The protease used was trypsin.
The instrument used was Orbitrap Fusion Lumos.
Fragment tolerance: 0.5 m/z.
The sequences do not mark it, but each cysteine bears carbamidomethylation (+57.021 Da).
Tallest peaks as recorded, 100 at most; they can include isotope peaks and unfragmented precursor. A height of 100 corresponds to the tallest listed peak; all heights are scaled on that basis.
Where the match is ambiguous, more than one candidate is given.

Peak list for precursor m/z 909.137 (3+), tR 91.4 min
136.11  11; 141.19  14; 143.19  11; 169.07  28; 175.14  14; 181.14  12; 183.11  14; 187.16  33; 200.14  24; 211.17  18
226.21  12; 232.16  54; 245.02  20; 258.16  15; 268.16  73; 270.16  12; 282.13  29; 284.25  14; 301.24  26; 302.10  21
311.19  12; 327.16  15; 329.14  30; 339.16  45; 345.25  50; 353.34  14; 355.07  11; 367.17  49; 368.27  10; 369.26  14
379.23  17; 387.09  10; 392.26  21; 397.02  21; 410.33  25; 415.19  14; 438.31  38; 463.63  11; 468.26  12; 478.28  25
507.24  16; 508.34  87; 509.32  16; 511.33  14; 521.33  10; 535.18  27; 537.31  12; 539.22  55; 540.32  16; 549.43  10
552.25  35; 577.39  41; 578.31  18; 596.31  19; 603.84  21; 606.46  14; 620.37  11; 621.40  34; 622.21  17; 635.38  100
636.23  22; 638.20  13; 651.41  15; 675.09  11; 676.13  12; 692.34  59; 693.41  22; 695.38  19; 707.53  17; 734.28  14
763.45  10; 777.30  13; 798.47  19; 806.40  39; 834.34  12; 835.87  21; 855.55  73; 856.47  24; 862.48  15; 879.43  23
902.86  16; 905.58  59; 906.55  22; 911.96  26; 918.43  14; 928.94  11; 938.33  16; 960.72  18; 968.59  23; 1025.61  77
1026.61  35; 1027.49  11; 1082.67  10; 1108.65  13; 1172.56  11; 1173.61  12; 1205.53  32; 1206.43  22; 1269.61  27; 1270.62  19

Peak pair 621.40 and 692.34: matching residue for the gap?
Observed difference: 70.94. Matching residue: alanine (A). Residue mass: 71.04.

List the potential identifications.
  AAGEPLPAVVPAGPDNPM[+15.9949]GLYALYIGR - 0.99

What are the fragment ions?
635.38: y11++
508.34: y4
1025.61: y9
855.55: y7
905.58: b10
692.34: y6
539.22: b6
232.16: y2
345.25: y3
806.40: b9
1026.61: y9 13C
621.40: y5
329.14: b4
1269.61: y11
856.47: y7 13C
200.14: b3
968.59: y8
879.43: b19++
693.41: y6 13C
906.55: b10 13C
798.47: y14++
1270.62: y11 13C
960.72: y18++
622.21: y5 13C
509.32: y4 13C
540.32: b6 13C
862.48: y16++
511.33: a6
175.14: y1
311.19: b4-H2O or y5++
1172.56: y10
136.11: immonium Y
143.19: b2
521.33: b6-H2O

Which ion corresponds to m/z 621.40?
m/z 621.40, ion y5, the last 5 residues (LYIGR), charge 1+.